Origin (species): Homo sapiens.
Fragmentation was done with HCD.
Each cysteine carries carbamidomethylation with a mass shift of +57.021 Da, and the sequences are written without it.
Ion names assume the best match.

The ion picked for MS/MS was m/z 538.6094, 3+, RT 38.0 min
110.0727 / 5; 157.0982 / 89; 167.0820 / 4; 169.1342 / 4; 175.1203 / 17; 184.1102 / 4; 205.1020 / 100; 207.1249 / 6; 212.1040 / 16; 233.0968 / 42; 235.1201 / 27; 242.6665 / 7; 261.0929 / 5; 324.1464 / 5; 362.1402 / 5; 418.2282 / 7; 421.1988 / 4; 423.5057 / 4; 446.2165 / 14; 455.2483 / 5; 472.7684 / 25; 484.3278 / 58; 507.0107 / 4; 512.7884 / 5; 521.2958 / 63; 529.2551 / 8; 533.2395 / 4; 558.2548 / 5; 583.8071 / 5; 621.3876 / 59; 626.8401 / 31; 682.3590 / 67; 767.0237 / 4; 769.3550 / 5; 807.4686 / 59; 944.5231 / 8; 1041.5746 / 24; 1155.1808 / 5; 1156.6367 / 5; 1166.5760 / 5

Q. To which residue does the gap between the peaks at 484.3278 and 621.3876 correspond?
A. The distance between the peaks is 137.0598, which fits the residue mass of histidine (H), 137.0589.

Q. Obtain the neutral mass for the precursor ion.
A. Multiplying (m/z − 1.00728) by 3 gives a neutral mass of 1612.806 Da.

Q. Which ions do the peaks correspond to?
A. 175.1203 [y1] | 484.3278 [y4] | 242.6665 [y4^2] | 621.3876 [y5] | 807.4686 [y6] | 944.5231 [y7] | 472.7684 [y7^2] | 1041.5746 [y8] | 521.2958 [y8^2] | 626.8401 [y10^2] | 418.2282 [y10^3] | 233.0968 [b2] | 362.1402 [b3] | 682.3590 [y11-18^2] | 205.1020 [a2] | 184.1102 [internal PN-28] | 207.1249 [internal PH-28] | 212.1040 [internal PN] | 235.1201 [internal PH] | 261.0929 [internal ME] | 324.1464 [internal HW] | 421.1988 [internal PHW] | 446.2165 [internal PNPH] | 769.3550 [internal PNPHWH] | 110.0727 [H immonium]

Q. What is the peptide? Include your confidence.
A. TMEPNPHWHPVLR
Est. probability: 99%
Could also be: none